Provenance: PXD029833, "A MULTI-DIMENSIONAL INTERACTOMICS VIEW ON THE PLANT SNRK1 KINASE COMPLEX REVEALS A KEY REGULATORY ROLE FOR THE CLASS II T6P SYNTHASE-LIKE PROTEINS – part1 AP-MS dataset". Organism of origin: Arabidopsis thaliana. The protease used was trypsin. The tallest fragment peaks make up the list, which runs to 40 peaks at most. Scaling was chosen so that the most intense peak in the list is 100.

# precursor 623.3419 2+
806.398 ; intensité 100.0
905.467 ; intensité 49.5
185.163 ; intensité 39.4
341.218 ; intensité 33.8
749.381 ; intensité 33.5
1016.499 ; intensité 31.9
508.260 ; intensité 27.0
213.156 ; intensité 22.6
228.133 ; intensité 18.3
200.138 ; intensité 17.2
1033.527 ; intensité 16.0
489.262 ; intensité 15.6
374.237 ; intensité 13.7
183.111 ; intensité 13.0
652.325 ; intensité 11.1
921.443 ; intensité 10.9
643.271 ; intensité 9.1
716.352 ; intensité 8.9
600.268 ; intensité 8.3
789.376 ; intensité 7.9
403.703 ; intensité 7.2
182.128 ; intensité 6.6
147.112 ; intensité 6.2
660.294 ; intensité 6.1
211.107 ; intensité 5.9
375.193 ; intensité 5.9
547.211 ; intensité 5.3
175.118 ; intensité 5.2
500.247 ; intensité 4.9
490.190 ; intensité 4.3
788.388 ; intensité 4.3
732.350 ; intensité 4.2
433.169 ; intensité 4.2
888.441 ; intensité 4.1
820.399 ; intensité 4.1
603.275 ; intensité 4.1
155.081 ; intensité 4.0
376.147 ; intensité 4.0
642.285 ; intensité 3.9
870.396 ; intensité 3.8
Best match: LVQVGPYDNLK 0.99
Chemical formula: C57H92N14O17; Mass error: -5.8 ppm; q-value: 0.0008; Neutral mass: 1244.669 Da
Explained peaks: 147.112 [y1] | 155.081 [GP internal] | 185.163 [a2] | 200.138 [VQ-28 internal] | 213.156 [b2] | 228.133 [VQ internal] | 341.218 [b3] | 374.237 [y3] | 375.193 [y6(2+)] | 376.147 [PYD internal] | 403.703 [y7(2+)] | 433.169 [GPYD internal] | 489.262 [y4] | 490.190 [PYDN internal] | 508.260 [y9-18(2+)] | 603.275 [PYDNL internal] | 652.325 [y5] | 732.350 [y6-17] | 749.381 [y6] | 788.388 [y7-18] | 789.376 [y7-17] | 806.398 [y7] | 888.441 [y8-17] | 905.467 [y8] | 1016.499 [y9-17] | 1033.527 [y9]